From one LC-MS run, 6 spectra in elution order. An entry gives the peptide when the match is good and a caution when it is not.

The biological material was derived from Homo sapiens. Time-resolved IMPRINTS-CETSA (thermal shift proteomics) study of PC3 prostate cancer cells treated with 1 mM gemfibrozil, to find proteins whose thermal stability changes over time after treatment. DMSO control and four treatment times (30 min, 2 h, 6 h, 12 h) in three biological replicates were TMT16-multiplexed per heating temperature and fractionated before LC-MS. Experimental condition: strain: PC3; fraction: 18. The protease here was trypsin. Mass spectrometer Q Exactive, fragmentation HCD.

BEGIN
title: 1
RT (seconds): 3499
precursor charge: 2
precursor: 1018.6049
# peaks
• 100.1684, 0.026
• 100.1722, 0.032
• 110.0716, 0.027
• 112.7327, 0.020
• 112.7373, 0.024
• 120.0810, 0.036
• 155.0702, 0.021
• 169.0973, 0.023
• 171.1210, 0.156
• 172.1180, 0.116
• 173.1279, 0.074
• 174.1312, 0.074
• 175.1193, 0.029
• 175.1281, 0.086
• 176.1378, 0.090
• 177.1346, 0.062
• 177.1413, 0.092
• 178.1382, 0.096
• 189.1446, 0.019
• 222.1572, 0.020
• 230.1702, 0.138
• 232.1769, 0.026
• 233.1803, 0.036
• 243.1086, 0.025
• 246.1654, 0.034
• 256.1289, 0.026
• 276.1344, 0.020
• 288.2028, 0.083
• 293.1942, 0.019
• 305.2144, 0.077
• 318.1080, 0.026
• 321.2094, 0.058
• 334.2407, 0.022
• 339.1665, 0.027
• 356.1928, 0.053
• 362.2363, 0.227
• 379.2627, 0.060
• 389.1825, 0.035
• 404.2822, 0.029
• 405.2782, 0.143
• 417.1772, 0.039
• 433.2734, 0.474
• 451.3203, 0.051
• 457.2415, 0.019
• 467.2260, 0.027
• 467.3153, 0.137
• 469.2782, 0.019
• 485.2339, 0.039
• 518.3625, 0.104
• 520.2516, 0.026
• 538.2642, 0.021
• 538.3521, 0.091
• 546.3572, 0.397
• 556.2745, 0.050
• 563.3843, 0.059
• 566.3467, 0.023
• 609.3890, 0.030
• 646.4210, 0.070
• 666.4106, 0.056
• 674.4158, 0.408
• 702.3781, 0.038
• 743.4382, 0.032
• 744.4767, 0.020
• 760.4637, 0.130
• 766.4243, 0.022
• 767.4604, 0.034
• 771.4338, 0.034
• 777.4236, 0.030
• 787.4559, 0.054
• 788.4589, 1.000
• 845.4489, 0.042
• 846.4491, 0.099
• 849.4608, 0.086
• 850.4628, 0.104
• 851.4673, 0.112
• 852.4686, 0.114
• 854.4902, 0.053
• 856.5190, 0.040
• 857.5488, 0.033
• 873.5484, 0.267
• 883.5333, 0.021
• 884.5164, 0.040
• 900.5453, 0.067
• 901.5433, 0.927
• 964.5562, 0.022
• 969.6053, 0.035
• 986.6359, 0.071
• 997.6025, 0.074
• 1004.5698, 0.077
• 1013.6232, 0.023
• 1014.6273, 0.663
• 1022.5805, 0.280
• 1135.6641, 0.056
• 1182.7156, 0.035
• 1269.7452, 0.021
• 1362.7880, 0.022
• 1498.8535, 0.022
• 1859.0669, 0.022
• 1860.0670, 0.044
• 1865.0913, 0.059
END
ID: unidentified

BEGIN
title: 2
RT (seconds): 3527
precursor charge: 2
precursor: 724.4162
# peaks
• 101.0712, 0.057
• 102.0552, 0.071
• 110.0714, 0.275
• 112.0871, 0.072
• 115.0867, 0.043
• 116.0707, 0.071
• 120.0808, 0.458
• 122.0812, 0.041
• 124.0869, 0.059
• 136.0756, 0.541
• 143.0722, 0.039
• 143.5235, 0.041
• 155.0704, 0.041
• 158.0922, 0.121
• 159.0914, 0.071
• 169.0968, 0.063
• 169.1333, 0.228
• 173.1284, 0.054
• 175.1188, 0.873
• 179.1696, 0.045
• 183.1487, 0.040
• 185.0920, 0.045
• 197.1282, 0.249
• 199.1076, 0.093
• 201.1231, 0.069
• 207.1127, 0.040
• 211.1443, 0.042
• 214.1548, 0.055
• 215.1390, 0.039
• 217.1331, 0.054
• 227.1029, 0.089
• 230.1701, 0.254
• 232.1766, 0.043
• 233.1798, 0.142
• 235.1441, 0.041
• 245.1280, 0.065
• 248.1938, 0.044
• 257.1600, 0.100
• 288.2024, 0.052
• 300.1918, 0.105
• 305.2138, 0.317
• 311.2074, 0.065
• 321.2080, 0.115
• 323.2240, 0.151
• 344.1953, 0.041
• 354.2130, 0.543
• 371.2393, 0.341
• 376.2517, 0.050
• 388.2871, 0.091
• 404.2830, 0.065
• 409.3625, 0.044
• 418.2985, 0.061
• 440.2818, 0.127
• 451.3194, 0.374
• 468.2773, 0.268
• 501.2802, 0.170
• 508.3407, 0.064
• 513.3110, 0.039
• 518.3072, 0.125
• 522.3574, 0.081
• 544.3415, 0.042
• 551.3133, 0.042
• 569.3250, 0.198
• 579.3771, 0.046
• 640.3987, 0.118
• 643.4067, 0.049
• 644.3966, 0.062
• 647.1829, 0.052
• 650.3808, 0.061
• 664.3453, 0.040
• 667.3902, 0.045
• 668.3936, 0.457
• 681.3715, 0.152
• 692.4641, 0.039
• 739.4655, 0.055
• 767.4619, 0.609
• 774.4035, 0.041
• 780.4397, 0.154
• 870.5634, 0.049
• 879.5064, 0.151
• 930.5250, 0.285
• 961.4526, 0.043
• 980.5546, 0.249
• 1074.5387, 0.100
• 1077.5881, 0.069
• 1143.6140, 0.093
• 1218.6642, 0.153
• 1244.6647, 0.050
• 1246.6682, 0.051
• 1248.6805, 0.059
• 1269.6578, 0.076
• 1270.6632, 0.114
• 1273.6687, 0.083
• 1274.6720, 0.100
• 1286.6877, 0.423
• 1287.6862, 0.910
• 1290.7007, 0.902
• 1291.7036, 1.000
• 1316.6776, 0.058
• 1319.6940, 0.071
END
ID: [+304.2071]-YTVVYFPVR 99%
Ion assignments:
mz,ion
175.12,y1
767.46,b4
354.21,y3-NH3
136.08,immonium Y
120.08,immonium F
668.39,b3
371.24,y3
305.21,cleaved tag
930.53,b5
468.28,b1
197.13,int(PV)
980.55,y8
169.13,int(PV-CO)
569.33,b2
501.28,y4-NH3
780.44,y6
681.37,y5
879.51,y7
440.28,a1
518.31,y4
158.09,y1-NH3
640.40,a3
300.19,int(TVV)
257.16,y2-NH3
112.09,immonium R-NH3
1077.59,b6
201.12,int(TV)
245.13,int(FP)
650.38,b3-H2O
739.47,a4
173.13,int(TV-CO)
217.13,int(FP-CO)
551.31,b2-H2O
344.20,int(FPV)
664.35,y5-NH3

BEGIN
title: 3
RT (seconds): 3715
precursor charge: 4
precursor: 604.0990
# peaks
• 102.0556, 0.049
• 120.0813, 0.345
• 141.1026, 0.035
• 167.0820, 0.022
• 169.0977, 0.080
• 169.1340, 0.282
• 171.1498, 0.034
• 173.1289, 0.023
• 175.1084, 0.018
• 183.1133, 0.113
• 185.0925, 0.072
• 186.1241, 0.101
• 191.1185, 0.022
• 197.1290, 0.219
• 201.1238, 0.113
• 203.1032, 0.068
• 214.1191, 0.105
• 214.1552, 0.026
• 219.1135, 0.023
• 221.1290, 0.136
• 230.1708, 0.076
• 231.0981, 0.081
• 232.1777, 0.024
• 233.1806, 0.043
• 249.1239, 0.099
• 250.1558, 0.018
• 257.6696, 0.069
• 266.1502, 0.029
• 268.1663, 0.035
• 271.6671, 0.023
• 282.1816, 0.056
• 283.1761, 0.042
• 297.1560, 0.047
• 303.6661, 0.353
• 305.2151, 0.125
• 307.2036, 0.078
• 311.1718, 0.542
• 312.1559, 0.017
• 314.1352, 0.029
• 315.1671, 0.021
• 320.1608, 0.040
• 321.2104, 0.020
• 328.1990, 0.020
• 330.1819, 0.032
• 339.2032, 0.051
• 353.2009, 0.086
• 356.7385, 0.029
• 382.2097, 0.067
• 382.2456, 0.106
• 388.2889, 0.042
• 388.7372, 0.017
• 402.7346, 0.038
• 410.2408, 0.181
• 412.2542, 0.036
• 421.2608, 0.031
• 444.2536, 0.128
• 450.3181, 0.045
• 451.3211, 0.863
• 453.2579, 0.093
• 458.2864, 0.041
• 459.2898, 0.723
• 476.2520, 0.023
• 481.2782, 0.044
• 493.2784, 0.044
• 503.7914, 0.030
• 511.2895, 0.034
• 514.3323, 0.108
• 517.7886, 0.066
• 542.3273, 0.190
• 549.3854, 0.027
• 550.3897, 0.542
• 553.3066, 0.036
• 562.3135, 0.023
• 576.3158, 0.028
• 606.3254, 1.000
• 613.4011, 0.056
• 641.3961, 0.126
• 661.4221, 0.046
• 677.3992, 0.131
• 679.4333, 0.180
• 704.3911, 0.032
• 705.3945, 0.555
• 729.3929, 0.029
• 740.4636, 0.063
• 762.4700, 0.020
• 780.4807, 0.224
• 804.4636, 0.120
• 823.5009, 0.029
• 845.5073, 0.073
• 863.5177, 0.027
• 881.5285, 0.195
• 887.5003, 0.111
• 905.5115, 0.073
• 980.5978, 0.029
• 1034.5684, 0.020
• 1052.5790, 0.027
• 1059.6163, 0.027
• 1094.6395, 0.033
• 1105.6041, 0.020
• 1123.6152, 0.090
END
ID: [+304.2071]-PGM[+15.9949]VVTFAPVNVTTEVK[+304.2071] 95%
Ion assignments:
mz,ion
606.33,b3
451.32,y1
459.29,b2
705.39,b4
311.17,int(PVN)
550.39,y2
120.08,immonium F
169.13,int(PV-CO)
780.48,y4
197.13,int(PV)
881.53,y5
542.33,b3-CH4SO
410.24,int(PVNV)
679.43,y3
221.13,int(TF-CO)
677.40,a4
641.40,b4-CH4SO
305.22,cleaved tag
804.46,b5
183.11,int(VT-H2O)
201.12,int(VT)
887.50,b6-H2O
214.12,int(VN)
186.12,int(VN-CO)
249.12,int(TF)
1123.62,b8
231.10,int(TE)
169.10,int(AP)
905.51,b6
185.09,int(TT-H2O)
203.10,int(TT)
382.21,int(APVN)
740.46,b5-CH4SO
102.06,immonium E
297.16,int(NVT-H2O)
661.42,y3-H2O
320.16,int(TFA)
141.10,int(AP-CO)
268.17,int(APV)
511.29,int(PVNVT)
1094.64,y7
980.60,y6
1052.58,b7
863.52,y5-H2O
1059.62,b8-CH4SO
173.13,int(VT-CO)
219.11,int(FA)
191.12,int(FA-CO)
315.17,int(NVT)
1034.57,b7-H2O
1105.60,b8-H2O
762.47,y4-H2O
175.11,int(TT-CO)

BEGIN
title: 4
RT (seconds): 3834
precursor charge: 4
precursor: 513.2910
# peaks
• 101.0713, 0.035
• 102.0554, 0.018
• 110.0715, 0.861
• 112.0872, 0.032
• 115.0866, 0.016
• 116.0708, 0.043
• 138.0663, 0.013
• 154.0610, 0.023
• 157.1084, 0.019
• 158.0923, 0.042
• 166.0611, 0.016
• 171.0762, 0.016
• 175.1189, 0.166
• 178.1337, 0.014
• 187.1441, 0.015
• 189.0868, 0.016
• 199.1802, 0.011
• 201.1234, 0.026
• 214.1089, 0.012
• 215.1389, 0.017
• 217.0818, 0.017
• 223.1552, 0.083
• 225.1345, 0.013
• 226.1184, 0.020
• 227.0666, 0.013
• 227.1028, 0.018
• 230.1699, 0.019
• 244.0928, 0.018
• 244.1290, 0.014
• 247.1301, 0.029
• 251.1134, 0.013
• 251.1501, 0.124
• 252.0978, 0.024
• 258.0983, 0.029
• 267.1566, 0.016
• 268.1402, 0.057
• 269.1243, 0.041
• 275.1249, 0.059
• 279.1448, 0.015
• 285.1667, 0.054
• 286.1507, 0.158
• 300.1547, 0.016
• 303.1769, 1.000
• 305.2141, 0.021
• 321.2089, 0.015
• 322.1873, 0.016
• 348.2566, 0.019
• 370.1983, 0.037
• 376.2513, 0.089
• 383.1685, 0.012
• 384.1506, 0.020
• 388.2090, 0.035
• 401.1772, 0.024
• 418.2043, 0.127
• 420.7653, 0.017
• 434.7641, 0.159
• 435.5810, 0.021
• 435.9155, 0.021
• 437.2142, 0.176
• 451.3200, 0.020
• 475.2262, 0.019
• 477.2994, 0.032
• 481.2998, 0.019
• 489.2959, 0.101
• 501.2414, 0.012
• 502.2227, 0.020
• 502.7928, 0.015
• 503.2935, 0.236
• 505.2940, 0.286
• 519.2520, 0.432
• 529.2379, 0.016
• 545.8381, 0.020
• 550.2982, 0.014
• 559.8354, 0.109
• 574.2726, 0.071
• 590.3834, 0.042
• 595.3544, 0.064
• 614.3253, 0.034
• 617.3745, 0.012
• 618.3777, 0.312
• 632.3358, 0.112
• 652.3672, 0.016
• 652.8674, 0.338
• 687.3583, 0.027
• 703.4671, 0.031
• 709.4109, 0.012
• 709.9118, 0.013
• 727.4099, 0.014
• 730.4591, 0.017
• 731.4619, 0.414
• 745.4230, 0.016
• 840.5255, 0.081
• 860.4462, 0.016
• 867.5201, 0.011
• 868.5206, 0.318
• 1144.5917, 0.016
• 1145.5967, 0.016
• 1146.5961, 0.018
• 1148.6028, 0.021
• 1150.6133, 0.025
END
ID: [+304.2071]-AEIIHHLADLLTDQR as its M+1 isotope 99%
Ion assignments:
mz,ion
303.18,y2
110.07,immonium H
519.25,y4
731.46,b4
652.87,b9++
868.52,b5
618.38,b3
505.29,b2
503.29,b6++
437.21,int(HLAD)
175.12,y1
434.76,b5++
286.15,y2-NH3
418.20,y3
251.15,int(IH)
632.34,y5
559.84,b7++
376.25,b1
223.16,int(IH-CO)
840.53,a5
595.35,b8++
275.12,int(HH)
285.17,y2-H2O
590.38,a3
158.09,y1-NH3
101.07,immonium Q
388.21,int(IHH)
614.33,y5-H2O
112.09,immonium R-NH3
477.30,a2
703.47,a4
247.13,int(HH-CO)
401.18,y3-NH3
305.21,cleaved tag
435.92,b9+++ isotope
435.58,b9+++
502.22,y4-NH3
348.26,a1
157.11,y1-H2O
102.06,immonium E
244.09,int(DQ)
217.08,int(TD)
215.14,int(LT)
189.09,int(TD-CO)
860.45,y7
322.19,int(HLA)
745.42,y6
300.15,int(LAD)
187.14,int(LT-CO)
727.41,y6-H2O
709.91,b10++ isotope
501.24,y4-H2O
709.41,b10++

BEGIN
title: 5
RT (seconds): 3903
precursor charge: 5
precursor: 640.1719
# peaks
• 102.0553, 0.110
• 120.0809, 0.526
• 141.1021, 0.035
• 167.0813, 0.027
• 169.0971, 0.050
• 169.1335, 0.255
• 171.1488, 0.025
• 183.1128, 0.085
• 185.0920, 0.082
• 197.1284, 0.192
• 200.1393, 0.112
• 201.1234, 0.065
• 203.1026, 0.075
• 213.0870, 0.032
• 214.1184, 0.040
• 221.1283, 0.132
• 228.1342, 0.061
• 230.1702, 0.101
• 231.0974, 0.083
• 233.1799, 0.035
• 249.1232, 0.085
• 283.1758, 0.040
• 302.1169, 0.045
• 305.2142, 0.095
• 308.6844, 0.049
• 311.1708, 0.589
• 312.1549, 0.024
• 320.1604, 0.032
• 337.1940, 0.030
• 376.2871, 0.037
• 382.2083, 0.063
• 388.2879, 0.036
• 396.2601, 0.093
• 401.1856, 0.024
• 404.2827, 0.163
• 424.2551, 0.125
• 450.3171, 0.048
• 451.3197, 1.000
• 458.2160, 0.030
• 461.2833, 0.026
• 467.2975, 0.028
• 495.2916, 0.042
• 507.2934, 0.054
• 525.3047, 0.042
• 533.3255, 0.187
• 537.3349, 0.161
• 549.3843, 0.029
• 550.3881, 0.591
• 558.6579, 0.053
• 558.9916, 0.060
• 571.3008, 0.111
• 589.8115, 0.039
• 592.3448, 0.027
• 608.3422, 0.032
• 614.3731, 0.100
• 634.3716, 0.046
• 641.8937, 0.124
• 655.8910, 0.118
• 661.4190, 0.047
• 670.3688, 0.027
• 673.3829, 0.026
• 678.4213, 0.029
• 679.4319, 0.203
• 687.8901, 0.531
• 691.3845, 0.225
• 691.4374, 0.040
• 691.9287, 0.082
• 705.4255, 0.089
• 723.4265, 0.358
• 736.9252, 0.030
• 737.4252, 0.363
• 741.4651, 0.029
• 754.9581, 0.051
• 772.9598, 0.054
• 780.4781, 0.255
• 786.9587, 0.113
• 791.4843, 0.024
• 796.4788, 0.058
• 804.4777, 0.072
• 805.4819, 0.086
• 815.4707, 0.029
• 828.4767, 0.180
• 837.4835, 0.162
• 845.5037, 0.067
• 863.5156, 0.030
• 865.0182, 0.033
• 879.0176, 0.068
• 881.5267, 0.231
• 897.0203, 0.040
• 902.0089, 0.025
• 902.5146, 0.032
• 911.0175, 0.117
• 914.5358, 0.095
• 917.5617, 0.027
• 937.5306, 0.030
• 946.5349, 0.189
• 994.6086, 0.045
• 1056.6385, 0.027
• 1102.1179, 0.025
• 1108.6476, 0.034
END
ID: [+304.2071]-VETGILRPGM[+15.9949]VVTFAPVNITTEVK[+304.2071] as its M+1 isotope 98%
Ion assignments:
mz,ion
451.32,y1
550.39,y2
311.17,int(PVN)
687.89,b10++
120.08,immonium F
737.43,b11++
169.13,int(PV-CO)
780.48,y4
881.53,y5
679.43,y3
197.13,int(PV)
946.53,b15++
533.33,b2
828.48,b13-H2O++
404.28,b1
837.48,b13++
537.33,b7++
221.13,int(TF-CO)
424.26,int(PVNI)
911.02,b14++
786.96,b12++
200.14,int(NI-CO)
102.06,immonium E
614.37,b9++
305.21,cleaved tag
805.48,b5 isotope
183.11,int(VT-H2O)
249.12,int(TF)
231.10,int(ET)
185.09,int(TT-H2O)
203.10,int(TT)
804.48,b5
201.12,int(VT)
382.21,int(APVN)
228.13,int(NI)
169.10,int(AP)
661.42,y3-H2O
634.37,b3
994.61,y6
302.12,int(PGM[+15.9949])
525.30,int(PVNIT)
214.12,int(VN)
376.29,a1
141.10,int(AP-CO)
1108.65,y7
213.09,int(ET-H2O)
320.16,int(TFA)
902.51,b14-H2O++ isotope
937.53,b15-H2O++
458.22,int(RPGM[+15.9949])
863.52,y5-H2O
1056.64,b7-NH3
917.56,b6
673.38,b4-H2O
902.01,b14-H2O++
401.19,int(PGM[+15.9949]V)

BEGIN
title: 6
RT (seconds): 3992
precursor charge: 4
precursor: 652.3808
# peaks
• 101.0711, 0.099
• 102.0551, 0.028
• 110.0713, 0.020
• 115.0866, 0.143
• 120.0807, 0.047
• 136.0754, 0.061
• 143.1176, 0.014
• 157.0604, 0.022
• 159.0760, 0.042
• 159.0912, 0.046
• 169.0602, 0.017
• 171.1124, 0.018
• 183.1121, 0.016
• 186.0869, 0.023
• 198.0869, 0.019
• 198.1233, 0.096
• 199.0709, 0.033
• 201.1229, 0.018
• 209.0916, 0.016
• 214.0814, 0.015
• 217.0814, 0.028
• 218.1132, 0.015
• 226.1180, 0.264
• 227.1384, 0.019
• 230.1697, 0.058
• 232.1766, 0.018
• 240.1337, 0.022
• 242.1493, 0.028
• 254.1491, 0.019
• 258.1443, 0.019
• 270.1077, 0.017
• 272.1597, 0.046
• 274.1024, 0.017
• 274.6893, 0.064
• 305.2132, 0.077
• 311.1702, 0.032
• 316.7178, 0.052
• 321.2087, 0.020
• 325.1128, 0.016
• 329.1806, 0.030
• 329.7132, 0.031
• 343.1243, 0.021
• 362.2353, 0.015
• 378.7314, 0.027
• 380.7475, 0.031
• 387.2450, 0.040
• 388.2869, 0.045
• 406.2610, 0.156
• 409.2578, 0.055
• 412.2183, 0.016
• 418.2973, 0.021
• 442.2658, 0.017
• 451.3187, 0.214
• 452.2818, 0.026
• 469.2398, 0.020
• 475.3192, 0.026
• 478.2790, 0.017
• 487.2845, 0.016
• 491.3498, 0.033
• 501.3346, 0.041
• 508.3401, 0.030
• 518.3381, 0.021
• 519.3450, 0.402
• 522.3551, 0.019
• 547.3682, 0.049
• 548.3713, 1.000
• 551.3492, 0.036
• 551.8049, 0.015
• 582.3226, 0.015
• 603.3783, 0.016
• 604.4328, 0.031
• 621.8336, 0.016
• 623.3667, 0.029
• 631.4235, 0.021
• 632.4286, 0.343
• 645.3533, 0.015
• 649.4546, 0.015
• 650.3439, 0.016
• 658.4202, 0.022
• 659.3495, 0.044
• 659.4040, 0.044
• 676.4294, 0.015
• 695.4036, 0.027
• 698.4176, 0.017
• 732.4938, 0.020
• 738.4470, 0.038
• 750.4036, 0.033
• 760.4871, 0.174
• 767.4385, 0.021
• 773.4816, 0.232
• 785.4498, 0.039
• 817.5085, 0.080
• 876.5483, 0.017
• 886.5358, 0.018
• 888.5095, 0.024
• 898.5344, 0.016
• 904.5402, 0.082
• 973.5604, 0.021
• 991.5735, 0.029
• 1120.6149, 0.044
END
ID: [+304.2071]-TILQGSSEGTGLSALLPQPK[+304.2071] as its M+1 isotope 99%
Ion assignments:
mz,ion
548.37,y2
519.35,b2
632.43,b3
226.12,int(PQ)
773.48,y4
451.32,y1
760.49,b4
406.26,b1
101.07,immonium Q
198.12,int(PQ-CO)
904.54,b6
817.51,b5
305.21,cleaved tag
274.69,y2++
272.16,int(TGL)
1120.61,b8
659.40,y3-NH3
159.08,int(GT)
501.33,b2-H2O
387.25,y4++
199.07,int(SE-H2O)
491.35,a2
604.43,a3
329.18,int(GTGL)
991.57,b7
217.08,int(SE)
242.15,int(LQ)
102.06,immonium E
378.73,y4-NH3++
186.09,int(QG)
240.13,int(GLS-H2O)
658.42,y3-H2O
973.56,b7-H2O
732.49,a4
254.15,int(TGL-H2O)
258.14,int(GLS)
171.11,int(GL)
886.54,b6-H2O
201.12,int(LS)
274.10,int(SEG)
876.55,a6
183.11,int(LS-H2O)
676.43,y3
143.12,int(GL-CO)